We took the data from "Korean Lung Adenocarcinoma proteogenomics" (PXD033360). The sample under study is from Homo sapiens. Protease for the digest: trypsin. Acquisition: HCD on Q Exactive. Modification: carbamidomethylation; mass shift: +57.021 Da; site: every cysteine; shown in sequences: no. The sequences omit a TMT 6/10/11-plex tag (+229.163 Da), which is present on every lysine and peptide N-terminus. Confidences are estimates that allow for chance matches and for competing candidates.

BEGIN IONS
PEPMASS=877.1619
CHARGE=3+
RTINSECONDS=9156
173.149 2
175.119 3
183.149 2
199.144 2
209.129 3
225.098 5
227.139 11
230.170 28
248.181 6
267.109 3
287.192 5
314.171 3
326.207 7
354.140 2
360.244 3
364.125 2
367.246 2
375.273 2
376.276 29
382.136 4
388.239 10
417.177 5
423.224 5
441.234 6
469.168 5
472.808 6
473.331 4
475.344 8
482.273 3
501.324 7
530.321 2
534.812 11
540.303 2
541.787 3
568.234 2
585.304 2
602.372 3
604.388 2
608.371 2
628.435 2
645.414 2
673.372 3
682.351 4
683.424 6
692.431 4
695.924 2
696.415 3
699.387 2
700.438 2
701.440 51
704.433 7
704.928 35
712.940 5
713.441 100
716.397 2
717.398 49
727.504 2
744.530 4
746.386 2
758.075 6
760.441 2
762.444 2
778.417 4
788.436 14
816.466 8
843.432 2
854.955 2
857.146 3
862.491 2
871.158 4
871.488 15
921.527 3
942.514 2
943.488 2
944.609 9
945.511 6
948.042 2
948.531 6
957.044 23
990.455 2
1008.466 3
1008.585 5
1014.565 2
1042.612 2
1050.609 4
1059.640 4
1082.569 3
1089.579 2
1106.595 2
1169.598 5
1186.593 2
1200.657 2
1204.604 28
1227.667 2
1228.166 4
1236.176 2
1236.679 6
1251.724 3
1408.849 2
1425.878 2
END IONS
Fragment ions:
y1 +K 376.276
y4 +VLR 744.530
y6 +AE 944.609
y6^2 472.808
y7 +D 1059.640
y7^2 530.321
y8^2 +R 608.371
y10 +PL 1425.878
y10^2 713.441
y14^2 921.527
y15^2 +A 957.044
y16^2 +D 1014.565
b1 +G 287.192
b2 +T 388.239
b3 +I 501.324
b4 +T 602.372
b5 +D 717.398
b6 +A 788.436
b8 +PG 942.514
b9 +F 1089.579
b10 +D 1204.604
b14^2 843.432
y3-NH3 628.435
y4-NH3 727.504
y7-NH3 1042.612
y10-NH3 1408.849
y10-H2O^2 704.433
y10-NH3^2 704.928
y11-NH3^2 762.444
y15-H2O^2 948.042
y15-NH3^2 948.531
b5-H2O 699.387
b10-H2O 1186.593
a2 360.244
a3 473.331
a6 760.441
precursor-H2O^3 871.158
precursor-NH3^3 871.488
int PLR 367.246
int PGFD 417.177
int DPLR 482.273
int PLRDAE 682.351
tag ion 230.170
Possible identities:
* GTITDAPGFDPLRDAEVLRK (0.99)
Modifications: only the fixed ones | Molecular formula: C111[13C]8H195N29[15N]2O35 | Error: -0.1 ppm | Intensity explained: 63% | From protein: Annexin A11 (ANXA11, P50995) | Position in protein: 192-211 | Organism: Homo sapiens | Order taken from the database: P7-G8, P11-L12, A15-E16, V17-R19